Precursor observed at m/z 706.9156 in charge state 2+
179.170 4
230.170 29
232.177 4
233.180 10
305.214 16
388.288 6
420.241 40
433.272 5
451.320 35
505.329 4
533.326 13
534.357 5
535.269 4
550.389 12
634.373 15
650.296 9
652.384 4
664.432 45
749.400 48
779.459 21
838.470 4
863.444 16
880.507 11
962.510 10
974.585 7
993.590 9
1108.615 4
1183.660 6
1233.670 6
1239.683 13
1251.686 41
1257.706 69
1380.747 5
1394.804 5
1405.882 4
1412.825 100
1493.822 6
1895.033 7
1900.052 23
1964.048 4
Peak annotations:
ion	m/z
whole tag	305.21
b1	420.24
y1	451.32
a2	505.33
b2	533.33
y2	550.39
b3	634.37
y3	664.43
b4	749.40
y4	779.46
b5	863.44
y5	880.51
b6	962.51
y6	993.59
parent	1412.83
Peptide candidates:
* [TMTpro]-DITN[Deamidated]NVK[TMTpro] - 99%
Mods: a TMTpro tag on the N-terminus, deamidation on N4 and a TMTpro tag on K7
Elemental formula: C49[13C]14H107N11[15N]4O20
Theoretical neutral mass: 1411.8168 Da
Intensity explained: 58%
Bonds covered: 6 of 6
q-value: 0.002
Protein: Collagen alpha-3(VI) chain isoform X1 (COL6A3, A0A9F5IM57)
Position in protein: 504-510
Residues whose order the peaks leave open: none

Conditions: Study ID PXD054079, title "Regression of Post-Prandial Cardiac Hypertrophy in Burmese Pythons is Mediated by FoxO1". Material from Python bivittatus was analysed. Proteins were cut into peptides with trypsin. The experiment used Q Exactive HF-X as its mass spectrometer. Charge deconvolution was applied to those fragments whose charge was readable.